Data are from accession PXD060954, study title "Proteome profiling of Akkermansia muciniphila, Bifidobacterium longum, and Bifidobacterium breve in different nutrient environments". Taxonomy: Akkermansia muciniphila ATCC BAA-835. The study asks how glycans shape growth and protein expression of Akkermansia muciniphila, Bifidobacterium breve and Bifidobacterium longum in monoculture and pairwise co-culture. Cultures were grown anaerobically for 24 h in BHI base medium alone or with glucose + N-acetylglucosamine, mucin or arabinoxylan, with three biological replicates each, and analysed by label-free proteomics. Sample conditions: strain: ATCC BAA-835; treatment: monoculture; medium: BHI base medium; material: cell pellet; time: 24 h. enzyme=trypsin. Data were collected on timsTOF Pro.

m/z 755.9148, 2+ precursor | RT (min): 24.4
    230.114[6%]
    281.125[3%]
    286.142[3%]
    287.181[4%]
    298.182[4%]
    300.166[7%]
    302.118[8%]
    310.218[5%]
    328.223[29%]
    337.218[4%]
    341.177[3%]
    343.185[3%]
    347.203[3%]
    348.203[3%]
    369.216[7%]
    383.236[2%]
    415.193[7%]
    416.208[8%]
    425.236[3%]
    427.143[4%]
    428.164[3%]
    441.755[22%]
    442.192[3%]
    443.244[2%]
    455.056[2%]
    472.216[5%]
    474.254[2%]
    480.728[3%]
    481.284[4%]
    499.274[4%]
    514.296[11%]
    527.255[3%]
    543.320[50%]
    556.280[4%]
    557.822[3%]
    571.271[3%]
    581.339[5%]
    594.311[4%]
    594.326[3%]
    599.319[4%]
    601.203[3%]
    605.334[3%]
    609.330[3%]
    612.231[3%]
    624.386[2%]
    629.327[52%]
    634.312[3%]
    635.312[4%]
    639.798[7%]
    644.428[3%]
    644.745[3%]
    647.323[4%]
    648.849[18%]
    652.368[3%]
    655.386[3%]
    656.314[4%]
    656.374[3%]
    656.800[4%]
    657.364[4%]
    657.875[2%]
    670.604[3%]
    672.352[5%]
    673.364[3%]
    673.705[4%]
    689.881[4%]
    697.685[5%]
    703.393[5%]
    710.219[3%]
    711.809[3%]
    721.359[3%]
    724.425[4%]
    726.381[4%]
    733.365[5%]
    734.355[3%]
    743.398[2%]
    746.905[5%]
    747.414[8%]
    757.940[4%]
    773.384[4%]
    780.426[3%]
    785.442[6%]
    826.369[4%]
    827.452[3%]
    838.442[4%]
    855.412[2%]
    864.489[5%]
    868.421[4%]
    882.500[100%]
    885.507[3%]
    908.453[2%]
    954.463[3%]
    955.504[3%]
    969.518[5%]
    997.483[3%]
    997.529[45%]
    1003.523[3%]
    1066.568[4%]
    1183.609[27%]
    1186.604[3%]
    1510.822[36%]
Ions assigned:
- y8+, 882.500
- b5+, 629.327
- y5+, 543.320
- y9+, 997.529
- p+, 1510.822
- b3+, 328.223
- y10+, 1183.609
- y8++, 441.755
- y11++, 648.849
- b4+, 514.296
- internal LWD, 415.193
- y7+, 785.442
- p-H2O++, 746.905
- y8-H2O+, 864.489
- y9++, 499.274
- b6+, 726.381
- y3+, 347.203
Likeliest peptide: TLLWDPLEPVATR
Reliability: 0.99
PTMs: none | Molecular formula: C70H111N17O20 | Error: -2.7 ppm | Explained intensity: 58% | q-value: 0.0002 | Precursor neutral mass: 1509.815 Da | Residues the ladder does not order: T1-L2, L7-E8, P9-V10, A11-R13